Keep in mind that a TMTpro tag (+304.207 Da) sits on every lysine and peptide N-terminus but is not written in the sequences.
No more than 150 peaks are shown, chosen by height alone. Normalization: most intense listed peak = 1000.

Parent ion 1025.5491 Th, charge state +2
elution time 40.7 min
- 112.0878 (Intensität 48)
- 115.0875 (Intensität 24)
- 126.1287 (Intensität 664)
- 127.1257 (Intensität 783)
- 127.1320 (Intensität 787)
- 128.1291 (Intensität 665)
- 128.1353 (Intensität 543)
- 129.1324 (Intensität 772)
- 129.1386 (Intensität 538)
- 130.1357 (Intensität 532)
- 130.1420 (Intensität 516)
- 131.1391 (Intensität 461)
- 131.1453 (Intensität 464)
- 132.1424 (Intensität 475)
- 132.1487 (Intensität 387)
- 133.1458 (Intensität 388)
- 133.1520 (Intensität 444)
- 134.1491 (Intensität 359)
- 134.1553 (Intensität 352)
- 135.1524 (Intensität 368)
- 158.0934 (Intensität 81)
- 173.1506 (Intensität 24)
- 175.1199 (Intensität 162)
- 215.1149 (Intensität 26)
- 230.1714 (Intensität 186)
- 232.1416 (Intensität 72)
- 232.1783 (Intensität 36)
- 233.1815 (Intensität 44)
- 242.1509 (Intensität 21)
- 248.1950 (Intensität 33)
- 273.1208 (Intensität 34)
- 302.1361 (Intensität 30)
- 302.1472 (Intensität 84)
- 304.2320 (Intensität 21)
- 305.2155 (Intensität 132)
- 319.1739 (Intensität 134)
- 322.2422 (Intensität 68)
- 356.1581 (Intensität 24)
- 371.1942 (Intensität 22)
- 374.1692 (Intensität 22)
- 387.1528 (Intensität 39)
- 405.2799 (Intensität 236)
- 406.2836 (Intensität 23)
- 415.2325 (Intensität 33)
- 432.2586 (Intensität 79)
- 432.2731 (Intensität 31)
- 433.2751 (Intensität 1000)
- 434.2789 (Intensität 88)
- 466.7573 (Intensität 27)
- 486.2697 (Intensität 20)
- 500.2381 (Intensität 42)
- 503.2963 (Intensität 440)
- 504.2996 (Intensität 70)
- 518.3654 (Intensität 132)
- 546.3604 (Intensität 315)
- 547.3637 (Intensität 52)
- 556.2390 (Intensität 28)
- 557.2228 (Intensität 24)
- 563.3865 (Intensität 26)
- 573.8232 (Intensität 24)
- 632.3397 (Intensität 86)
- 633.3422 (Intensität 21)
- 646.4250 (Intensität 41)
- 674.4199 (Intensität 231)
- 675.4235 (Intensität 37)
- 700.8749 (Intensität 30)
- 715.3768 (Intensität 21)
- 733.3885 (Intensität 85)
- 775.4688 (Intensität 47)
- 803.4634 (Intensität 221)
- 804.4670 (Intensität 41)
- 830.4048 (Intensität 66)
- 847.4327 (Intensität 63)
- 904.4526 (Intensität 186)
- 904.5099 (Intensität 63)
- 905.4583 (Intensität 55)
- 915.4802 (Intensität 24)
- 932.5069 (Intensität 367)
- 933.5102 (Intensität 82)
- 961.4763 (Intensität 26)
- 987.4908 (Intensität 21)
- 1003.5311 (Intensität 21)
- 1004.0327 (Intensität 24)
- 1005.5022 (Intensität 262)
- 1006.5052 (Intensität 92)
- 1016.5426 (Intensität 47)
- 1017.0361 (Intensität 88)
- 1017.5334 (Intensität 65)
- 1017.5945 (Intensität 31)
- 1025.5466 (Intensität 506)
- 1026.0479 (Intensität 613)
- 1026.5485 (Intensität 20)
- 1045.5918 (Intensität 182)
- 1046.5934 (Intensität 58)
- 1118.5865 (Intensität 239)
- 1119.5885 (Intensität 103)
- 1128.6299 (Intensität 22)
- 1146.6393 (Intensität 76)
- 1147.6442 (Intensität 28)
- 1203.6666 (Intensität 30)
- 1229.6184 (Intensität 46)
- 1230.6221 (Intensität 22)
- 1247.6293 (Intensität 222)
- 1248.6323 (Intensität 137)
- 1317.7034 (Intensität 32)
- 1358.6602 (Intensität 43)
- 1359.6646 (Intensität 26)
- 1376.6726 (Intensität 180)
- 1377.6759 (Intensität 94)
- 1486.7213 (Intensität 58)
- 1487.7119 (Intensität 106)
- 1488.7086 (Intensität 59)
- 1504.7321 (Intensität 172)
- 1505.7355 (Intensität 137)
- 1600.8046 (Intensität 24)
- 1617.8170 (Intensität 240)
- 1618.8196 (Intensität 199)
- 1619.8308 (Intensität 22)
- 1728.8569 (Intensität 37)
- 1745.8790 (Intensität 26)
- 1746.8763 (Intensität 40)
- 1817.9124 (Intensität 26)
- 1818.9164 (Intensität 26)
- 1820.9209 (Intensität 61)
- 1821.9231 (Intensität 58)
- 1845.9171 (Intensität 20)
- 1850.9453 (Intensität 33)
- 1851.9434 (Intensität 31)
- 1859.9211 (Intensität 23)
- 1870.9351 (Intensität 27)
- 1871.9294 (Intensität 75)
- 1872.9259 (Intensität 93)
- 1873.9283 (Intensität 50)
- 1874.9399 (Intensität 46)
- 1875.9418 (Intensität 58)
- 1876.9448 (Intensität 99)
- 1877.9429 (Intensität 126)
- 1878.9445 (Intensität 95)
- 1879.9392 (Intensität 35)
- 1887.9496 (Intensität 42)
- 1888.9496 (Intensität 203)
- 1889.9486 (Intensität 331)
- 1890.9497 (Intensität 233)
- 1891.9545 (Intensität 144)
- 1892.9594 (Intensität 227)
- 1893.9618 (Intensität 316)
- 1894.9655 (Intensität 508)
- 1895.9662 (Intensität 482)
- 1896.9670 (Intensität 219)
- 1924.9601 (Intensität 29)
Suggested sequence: QIQEEITGNTEALSGR
P(correct): 0.99
Mods: only the fixed ones
Theoretical neutral mass: 2049.0663 Da
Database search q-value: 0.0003
Protein: Alpha-parvin (Parva, Q9EPC1)
Organism: Mus musculus
Order not shown by the fragments: none
Peak assignments: 112.0878 = imm. R-NH3, 126.1287 = reporter ion, 127.1257 = reporter ion, 127.1320 = reporter ion, 128.1291 = reporter ion, 128.1353 = reporter ion, 129.1324 = reporter ion, 129.1386 = reporter ion, 130.1357 = reporter ion, 130.1420 = reporter ion, 131.1391 = reporter ion, 131.1453 = reporter ion, 132.1424 = reporter ion, 132.1487 = reporter ion, 133.1458 = reporter ion, 133.1520 = reporter ion, 134.1491 = reporter ion, 134.1553 = reporter ion, 135.1524 = reporter ion, 158.0934 = y1-NH3, 175.1199 = y1, 215.1149 = y2-NH3, 232.1416 = y2, 242.1509 = IQ internal, 273.1208 = TGN internal, 302.1361 = TEA internal, 302.1472 = y3-NH3, 305.2155 = whole tag, 319.1739 = y3, 371.1942 = IQE internal, 374.1692 = TGNT internal, 387.1528 = QEE internal, 405.2799 = a1, 406.2836 = a1 isotope, 415.2325 = y4-NH3, 432.2586 = y4, 433.2751 = b1, 434.2789 = b1 isotope, 486.2697 = y5-NH3, 500.2381 = IQEE internal, 503.2963 = y5, 504.2996 = y5 isotope, 518.3654 = a2, 546.3604 = b2, 547.3637 = b2 isotope, 632.3397 = y6, 633.3422 = y6 isotope, 646.4250 = a3, 674.4199 = b3, 675.4235 = b3 isotope, 715.3768 = y7-H2O, 733.3885 = y7, 775.4688 = a4, 803.4634 = b4, 804.4670 = b4 isotope, 830.4048 = y8-NH3, 847.4327 = y8, 904.4526 = y9, 904.5099 = a5, 905.4583 = y9 isotope, 915.4802 = b5-NH3, 932.5069 = b5, 933.5102 = b5 isotope, 987.4908 = y10-H2O, 1005.5022 = y10, 1006.5052 = y10 isotope, 1016.5426 = prec-H2O 2+, 1017.0361 = prec-NH3 2+, 1017.5334 = prec-NH3 2+ isotope, 1017.5945 = a6, 1025.5466 = prec 2+, 1026.0479 = prec 2+ isotope, 1026.5485 = prec 2+ 2nd isotope, 1045.5918 = b6, 1046.5934 = b6 isotope, 1118.5865 = y11, 1119.5885 = y11 isotope, 1128.6299 = b7-H2O, 1146.6393 = b7, 1147.6442 = b7 isotope, 1203.6666 = b8, 1229.6184 = y12-H2O, 1230.6221 = y12-H2O isotope, 1247.6293 = y12, 1248.6323 = y12 isotope, 1317.7034 = b9, 1358.6602 = y13-H2O, 1359.6646 = y13-H2O isotope, 1376.6726 = y13, 1377.6759 = y13 isotope, 1486.7213 = y14-H2O, 1487.7119 = y14-NH3, 1488.7086 = y14-NH3 isotope, 1504.7321 = y14, 1505.7355 = y14 isotope, 1617.8170 = y15, 1618.8196 = y15 isotope, 1619.8308 = y15 2nd isotope

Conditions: Taxon: Mus musculus. Sample details: run type: fraction series; material: white adipose tissue; fraction: basic pH reverse phase fraction 19. Peptides were produced with trypsin as the protease. Instrument: Q Exactive HF (fragmentation by HCD).